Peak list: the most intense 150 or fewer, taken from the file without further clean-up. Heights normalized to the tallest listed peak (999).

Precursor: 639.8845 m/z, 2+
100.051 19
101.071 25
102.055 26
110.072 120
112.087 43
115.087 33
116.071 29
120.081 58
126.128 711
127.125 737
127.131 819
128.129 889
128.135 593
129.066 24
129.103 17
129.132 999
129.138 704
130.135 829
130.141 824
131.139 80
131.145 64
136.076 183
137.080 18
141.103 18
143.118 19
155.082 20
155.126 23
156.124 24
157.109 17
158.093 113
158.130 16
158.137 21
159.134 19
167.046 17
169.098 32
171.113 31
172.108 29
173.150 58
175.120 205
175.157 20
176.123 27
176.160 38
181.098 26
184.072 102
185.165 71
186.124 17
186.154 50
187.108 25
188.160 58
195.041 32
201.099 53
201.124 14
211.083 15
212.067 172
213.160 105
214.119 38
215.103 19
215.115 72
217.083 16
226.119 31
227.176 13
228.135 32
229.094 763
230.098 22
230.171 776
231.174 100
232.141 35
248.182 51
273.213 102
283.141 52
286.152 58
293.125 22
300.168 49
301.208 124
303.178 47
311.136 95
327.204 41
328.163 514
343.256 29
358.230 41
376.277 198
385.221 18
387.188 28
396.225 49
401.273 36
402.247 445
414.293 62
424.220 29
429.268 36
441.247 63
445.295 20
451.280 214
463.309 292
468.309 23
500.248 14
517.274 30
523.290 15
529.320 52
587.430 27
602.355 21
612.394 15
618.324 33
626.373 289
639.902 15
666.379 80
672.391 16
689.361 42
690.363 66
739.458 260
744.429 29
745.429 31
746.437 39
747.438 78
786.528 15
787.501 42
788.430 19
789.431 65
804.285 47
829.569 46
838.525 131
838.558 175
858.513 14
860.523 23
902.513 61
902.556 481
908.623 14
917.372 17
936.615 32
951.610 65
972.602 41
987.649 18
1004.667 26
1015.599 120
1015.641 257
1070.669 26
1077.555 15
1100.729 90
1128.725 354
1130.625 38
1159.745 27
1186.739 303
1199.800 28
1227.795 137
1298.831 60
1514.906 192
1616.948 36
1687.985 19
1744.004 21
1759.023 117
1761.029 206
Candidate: NNVLVLYSK[TMT6plex], 0.99
PTMs: a TMT 6/10/11-plex tag on K9 | Theoretical neutral mass: 1277.7546 Da | Mass error: -0.1 ppm | Bonds covered: 7 of 8 | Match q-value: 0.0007 | Protein: Protein disulfide-isomerase A5 (PDIA5, Q14554) | Location: 47-55 | Taxon: Homo sapiens | Measured neutral mass: 1277.754 Da
Peak assignments:
* 376.277 = y1
* 463.309 = y2
* 626.373 = y3
* 739.458 = y4
* 838.525 = y5
* 951.610 = y6
* 229.094 = b2
* 328.163 = b3
* 441.247 = b4
* 445.295 = y2-H2O
* 211.083 = b2-H2O
* 212.067 = b2-NH3
* 311.136 = b3-NH3
* 424.220 = b4-NH3
* 523.290 = b5-NH3
* 201.099 = a2
* 300.168 = a3
* 327.204 = internal NVL
* 136.076 = Y immonium
* 230.171 = tag ion
* 126.128 = reporter ion
* 127.125 = reporter ion
* 127.131 = reporter ion
* 128.129 = reporter ion
* 128.135 = reporter ion
* 129.132 = reporter ion
* 129.138 = reporter ion
* 130.135 = reporter ion
* 130.141 = reporter ion
* 131.139 = reporter ion
* 131.145 = reporter ion
* 137.080 = Y immonium 13C
* 230.098 = b2 13C
* 231.174 = tag ion 13C

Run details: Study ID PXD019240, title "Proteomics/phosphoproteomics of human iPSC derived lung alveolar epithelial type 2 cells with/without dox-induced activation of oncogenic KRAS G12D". Species: Homo sapiens. Conditions of this sample: strain: iPSC line with NKX2-1 GFP and SFTPC tdTomato reporters; material: iPSC-derived alveolar epithelial type 2 cells; genotype: doxycycline-inducible KRAS G12D in AAVS1; extract: whole proteome; tmt mix: doxycycline vs vehicle. Proteins were digested with trypsin. For these measurements the instrument was Q Exactive HF-X. Charge deconvolution was applied to those fragments whose charge was readable.